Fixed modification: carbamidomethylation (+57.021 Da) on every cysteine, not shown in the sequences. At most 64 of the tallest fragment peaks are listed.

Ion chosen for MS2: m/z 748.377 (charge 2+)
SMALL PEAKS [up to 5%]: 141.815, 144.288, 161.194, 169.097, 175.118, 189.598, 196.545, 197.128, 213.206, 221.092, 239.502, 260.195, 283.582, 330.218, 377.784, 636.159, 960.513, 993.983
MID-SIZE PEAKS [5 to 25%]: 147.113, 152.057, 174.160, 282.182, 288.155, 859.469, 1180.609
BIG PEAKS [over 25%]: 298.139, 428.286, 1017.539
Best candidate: DSIYGTGCTIPAIK 99%
Modifications: only the fixed ones | Elemental formula: C65H106N16O22S | Calculated monoisotopic mass: 1494.7388 Da | Matched intensity: 75% | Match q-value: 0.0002 | From protein: NADAR domain-containing protein (CELE_F40F8.11, Q0G828) | Position in protein: 363-376 | Taxon: Caenorhabditis elegans | Neutral mass: 1494.739 Da
Ions assigned: 428.286 = y4, 298.139 = b3-H2O, 1017.539 = y10, 1180.609 = y11, 859.469 = y8, 147.113 = y1, 282.182 = internal-IPA, 288.155 = a3, 960.513 = y9, 169.097 = internal-PA, 260.195 = y2, 221.092 = internal-YG

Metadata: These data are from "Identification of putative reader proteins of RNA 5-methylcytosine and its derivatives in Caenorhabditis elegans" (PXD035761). The sample is from Caenorhabditis elegans. Conditions of this sample: material: whole worm lysate, RNA bait pulldown; time: gravid adult; medium: NGM plates with E. coli HB101. Proteolysis: trypsin. Instrument: Q Exactive. Processing: isotope clusters collapsed and converted to charge 1; other peaks left as measured.